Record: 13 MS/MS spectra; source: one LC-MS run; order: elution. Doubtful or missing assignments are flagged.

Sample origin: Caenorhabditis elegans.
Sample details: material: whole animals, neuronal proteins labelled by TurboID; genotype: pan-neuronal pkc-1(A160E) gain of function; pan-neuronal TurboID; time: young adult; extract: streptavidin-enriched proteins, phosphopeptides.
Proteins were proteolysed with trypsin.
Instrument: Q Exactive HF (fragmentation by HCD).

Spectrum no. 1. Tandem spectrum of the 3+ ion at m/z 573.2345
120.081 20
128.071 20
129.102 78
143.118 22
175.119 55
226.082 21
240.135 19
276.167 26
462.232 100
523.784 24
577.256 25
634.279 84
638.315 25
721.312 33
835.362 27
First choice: EKS[Phospho]DTIENSGDGETR (confidence 0.55); EKSDT[Phospho]IENSGDGETR (confidence 0.45)
Species: Caenorhabditis elegans
Peak assignments under the best match:
175.119  y1
240.135  b2-H2O
276.167  y2
462.232  y4
577.256  y5
634.279  y6
721.312  y7
835.362  y8

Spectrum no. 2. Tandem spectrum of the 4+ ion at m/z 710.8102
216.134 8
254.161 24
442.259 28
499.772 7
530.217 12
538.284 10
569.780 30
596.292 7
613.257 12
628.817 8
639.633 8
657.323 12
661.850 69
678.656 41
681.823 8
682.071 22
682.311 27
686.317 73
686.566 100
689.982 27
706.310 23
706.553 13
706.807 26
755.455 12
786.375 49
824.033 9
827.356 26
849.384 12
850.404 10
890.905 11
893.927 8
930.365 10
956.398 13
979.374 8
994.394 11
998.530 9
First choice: EREDT[Phospho]VDESKGEEEEDQGVRPAQK (confidence 0.85)
Explained intensity: 64% | Bond coverage: 8 of 23 | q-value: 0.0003 | Species: Caenorhabditis elegans | Order taken from the database: E1-D4, T5-E8, G11-E13, G18-K24
Peak assignments:
216.134  int. SK
254.161  int. RP
442.259  y8++
499.772  y9++
530.217  b4
596.292  y16+++
613.257  b5-H3PO4
628.817  y11++
686.317  precursor-H3PO4++++
686.566  precursor-H3PO4++++ M+1
706.310  precursor-H2O++++
706.553  precursor-NH3++++
706.807  precursor-NH3++++ M+1
755.455  y7
786.375  y14++
827.356  b7-H3PO4
850.404  y15++
893.927  y16++
930.365  b16-H3PO4++
956.398  b8-H3PO4
979.374  b16++
994.394  b17-H3PO4++
998.530  y9

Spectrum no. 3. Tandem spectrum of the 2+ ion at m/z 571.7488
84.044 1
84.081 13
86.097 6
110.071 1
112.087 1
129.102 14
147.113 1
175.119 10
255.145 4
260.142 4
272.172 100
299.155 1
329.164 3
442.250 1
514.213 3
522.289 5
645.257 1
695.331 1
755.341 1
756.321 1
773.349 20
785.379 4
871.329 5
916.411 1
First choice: KMS[Phospho]ITDDPR (confidence 0.85); KMSIT[Phospho]DDPR (confidence 0.15)
Explained intensity: 85% | Bond coverage: 3 of 8 | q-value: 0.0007 | Species: Caenorhabditis elegans | Order taken from the database: K1-M2, S3-D7
Peak assignments under the best match:
84.081  imm. K-NH3
86.097  imm. L/I
112.087  imm. R-NH3
175.119  y1
255.145  y2-NH3
260.142  b2
272.172  y2
329.164  b3-H3PO4
442.250  b4-H3PO4
773.349  b7-H3PO4
785.379  y7-H3PO4
871.329  b7
916.411  y8-H3PO4

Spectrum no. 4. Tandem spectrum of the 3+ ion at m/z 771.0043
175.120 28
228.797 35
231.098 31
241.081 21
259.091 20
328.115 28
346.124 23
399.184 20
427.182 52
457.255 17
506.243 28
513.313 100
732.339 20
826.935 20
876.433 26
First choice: EESVISKTDGSS[Phospho]PPHS[Phospho]PQLR (confidence 0.65); EESVISKTDGS[Phospho]SPPHS[Phospho]PQLR (confidence 0.15); EESVISKT[Phospho]DGSSPPHS[Phospho]PQLR (confidence 0.05)
Species: Caenorhabditis elegans
Peak assignments under the best match:
175.120  y1
231.098  a2
241.081  b2-H2O
259.091  b2
328.115  b3-H2O
346.124  b3
427.182  b4-H2O
457.255  y8-H3PO4++
506.243  y8++
513.313  y4

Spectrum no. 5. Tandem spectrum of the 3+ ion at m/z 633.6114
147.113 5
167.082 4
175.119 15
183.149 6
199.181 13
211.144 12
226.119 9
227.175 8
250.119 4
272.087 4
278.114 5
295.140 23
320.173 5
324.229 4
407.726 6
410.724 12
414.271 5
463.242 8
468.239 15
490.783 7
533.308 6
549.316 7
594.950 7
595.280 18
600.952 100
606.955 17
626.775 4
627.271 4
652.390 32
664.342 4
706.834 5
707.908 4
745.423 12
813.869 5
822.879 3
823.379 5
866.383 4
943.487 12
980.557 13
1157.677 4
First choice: RYS[Phospho]NSFEDRDFVQR (confidence 0.95); RYSNS[Phospho]FEDRDFVQR (confidence 0.05)
Explained intensity: 43% | Bond coverage: 7 of 13 | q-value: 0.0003 | Species: Caenorhabditis elegans | Order taken from the database: R1-Y2, N4-E7, F11-Q13
Peak assignments under the best match:
175.119  y1
320.173  b2
410.724  y6++
468.239  y7++
549.316  y4
600.952  precursor-H3PO4+++
626.775  b10-H3PO4++
627.271  b10-H3PO4++ M+1
664.342  y5
706.834  y11++
813.869  b13-H3PO4++
822.879  y13-H3PO4++
823.379  y13-H3PO4++ M+1
866.383  b7-H3PO4

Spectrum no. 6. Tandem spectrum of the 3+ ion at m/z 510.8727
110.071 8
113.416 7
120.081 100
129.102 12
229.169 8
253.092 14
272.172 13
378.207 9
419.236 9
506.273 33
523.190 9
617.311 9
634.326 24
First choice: HDSS[Phospho]NEFQSFPR (confidence 0.50); HDS[Phospho]SNEFQSFPR (confidence 0.50)
Species: Caenorhabditis elegans
Peak assignments under the best match:
110.071  imm. H
120.081  imm. F
253.092  b2
272.172  y2
419.236  y3
506.273  y4
523.190  b5-H3PO4
617.311  y5-NH3
634.326  y5

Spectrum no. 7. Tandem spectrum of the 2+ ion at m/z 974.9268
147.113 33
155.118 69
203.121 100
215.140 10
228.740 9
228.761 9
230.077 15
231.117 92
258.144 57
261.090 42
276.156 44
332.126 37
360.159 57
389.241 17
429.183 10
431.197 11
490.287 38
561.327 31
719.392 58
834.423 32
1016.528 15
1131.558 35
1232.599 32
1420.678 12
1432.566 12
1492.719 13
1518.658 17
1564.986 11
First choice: VMEASTTDS[Phospho]LDGTATIEK (confidence 0.99)
Explained intensity: 84% | Bond coverage: 10 of 17 | Species: Caenorhabditis elegans | Order taken from the database: V1-M2, S5-L10, G12-T13
Peak assignments:
147.113  y1
203.121  a2
215.140  int. TI
231.117  b2
258.144  y2-H2O
261.090  int. ME
276.156  y2
332.126  int. MEA
360.159  b3
389.241  y3
431.197  b4
490.287  y4
561.327  y5
719.392  y7
834.423  y8
1016.528  y10-H3PO4
1131.558  y11-H3PO4
1232.599  y12-H3PO4
1420.678  y14-H3PO4
1518.658  y14

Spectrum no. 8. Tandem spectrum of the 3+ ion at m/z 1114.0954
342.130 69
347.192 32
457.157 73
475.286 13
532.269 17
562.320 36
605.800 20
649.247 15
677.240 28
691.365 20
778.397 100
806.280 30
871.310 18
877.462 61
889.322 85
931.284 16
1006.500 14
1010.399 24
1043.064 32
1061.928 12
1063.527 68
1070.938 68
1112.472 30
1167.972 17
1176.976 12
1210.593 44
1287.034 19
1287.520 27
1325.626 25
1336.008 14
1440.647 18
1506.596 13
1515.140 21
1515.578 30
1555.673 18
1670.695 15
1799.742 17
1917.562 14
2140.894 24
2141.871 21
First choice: VNPDEDGYET[Phospho]PEDEDDDDFGEVSESKAEK (confidence 0.99)
Explained intensity: 69% | Bond coverage: 17 of 28 | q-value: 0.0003 | Species: Caenorhabditis elegans | Order taken from the database: V1-N2, P3-D6, G7-T10, P11-D13, A27-K29
Peak assignments:
342.130  int. PDE
347.192  y3
457.157  int. PDED
475.286  y4
532.269  y10++
562.320  y5
605.800  y11++
677.240  int. PDEDGY
691.365  y6
778.397  y7
877.462  y8
1006.500  y9
1043.064  y27+++
1061.928  y19-H2O++
1063.527  y10
1070.938  y19++
1176.976  y21-H3PO4++
1210.593  y11
1287.034  y23-H3PO4++
1325.626  y12
1336.008  y23++
1440.647  y13
1555.673  y14
1670.695  y15
1799.742  y16

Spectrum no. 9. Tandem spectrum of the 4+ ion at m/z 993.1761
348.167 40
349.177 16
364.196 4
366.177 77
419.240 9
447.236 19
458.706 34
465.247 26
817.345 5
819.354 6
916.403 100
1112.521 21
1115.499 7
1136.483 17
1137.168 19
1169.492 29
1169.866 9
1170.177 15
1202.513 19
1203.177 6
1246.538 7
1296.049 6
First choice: EHVVPDEEIDSGRM[Oxidation]DELEKYSSES[Phospho]PVPPEEDSSR (confidence 0.30); EHVVPDEEIDSGRM[Oxidation]DELEKY[Phospho]SSESPVPPEEDSSR (confidence 0.10); EHVVPDEEIDS[Phospho]GRM[Oxidation]DELEKYSSESPVPPEEDSSR (confidence 0.05); EHVVPDEEIDSGRM[Oxidation]DELEKYSS[Phospho]ESPVPPEEDSSR (confidence 0.05)
Peak assignments under the best match:
348.167  b3-H2O
366.177  b3
447.236  b4-H2O
458.706  y8++
465.247  b4
819.354  y7
916.403  y8
1112.521  y10
1169.492  b30+++

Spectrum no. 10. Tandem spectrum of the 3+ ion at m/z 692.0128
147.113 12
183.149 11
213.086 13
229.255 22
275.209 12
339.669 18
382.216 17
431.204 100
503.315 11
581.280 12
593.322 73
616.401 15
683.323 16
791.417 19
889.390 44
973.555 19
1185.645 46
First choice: GPGGRSS[Phospho]PLPDEEVLLDKK (confidence 0.70); GPGGRS[Phospho]SPLPDEEVLLDKK (confidence 0.20)
Species: Caenorhabditis elegans
Peak assignments under the best match:
147.113  y1
213.086  int. PD
275.209  y2
339.669  b8-H3PO4++
503.315  y4
581.280  b7-H3PO4
593.322  y10++
616.401  y5
683.323  int. PDEEVL
791.417  b9-H3PO4
889.390  b9
973.555  y8
1185.645  y10

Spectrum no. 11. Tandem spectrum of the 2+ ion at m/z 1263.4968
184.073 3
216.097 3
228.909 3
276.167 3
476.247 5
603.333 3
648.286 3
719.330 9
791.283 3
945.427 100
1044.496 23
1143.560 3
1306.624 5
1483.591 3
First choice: SQFS[Phospho]DDETDDYVVPEAGDAETR (confidence 0.50); SQFSDDET[Phospho]DDYVVPEAGDAETR (confidence 0.30)
Species: Caenorhabditis elegans
Peak assignments under the best match:
216.097  b2
276.167  y2
476.247  y4
648.286  y6
719.330  y7
791.283  b7-H3PO4
945.427  y9
1044.496  y10
1143.560  y11
1306.624  y12
1483.591  b13-H3PO4

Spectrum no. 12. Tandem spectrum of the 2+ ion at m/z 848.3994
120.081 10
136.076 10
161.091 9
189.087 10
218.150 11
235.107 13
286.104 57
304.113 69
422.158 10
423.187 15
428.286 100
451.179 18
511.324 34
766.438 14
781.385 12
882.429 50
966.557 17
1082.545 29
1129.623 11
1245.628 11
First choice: TSDFYSITATT[Phospho]PLAK (confidence 0.95)
Explained intensity: 87% | Bond coverage: 8 of 14 | Species: Caenorhabditis elegans | Order taken from the database: T1-S2, S6-I7, A9-T11, P12-L13, A14-K15
Peak assignments:
120.081  imm. F
136.076  imm. Y
161.091  a2
189.087  b2
218.150  y2
286.104  b3-H2O
304.113  b3
423.187  a4
428.286  y4
451.179  b4
511.324  y5-H3PO4
781.385  y7
882.429  y8
1082.545  y10
1245.628  y11

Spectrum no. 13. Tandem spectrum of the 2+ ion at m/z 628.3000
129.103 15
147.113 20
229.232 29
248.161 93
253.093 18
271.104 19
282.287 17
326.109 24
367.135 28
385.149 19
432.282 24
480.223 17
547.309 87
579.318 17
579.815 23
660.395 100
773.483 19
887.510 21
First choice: SS[Phospho]NNLIDAITK (confidence 0.75); S[Phospho]SNNLIDAITK (confidence 0.25)
Species: Caenorhabditis elegans
Peak assignments under the best match:
129.103  y1-H2O
147.113  y1
248.161  y2
271.104  b3-H3PO4
385.149  b4-H3PO4
432.282  y4
547.309  y5
579.318  precursor-H3PO4++
579.815  precursor-H3PO4++ M+1
660.395  y6
773.483  y7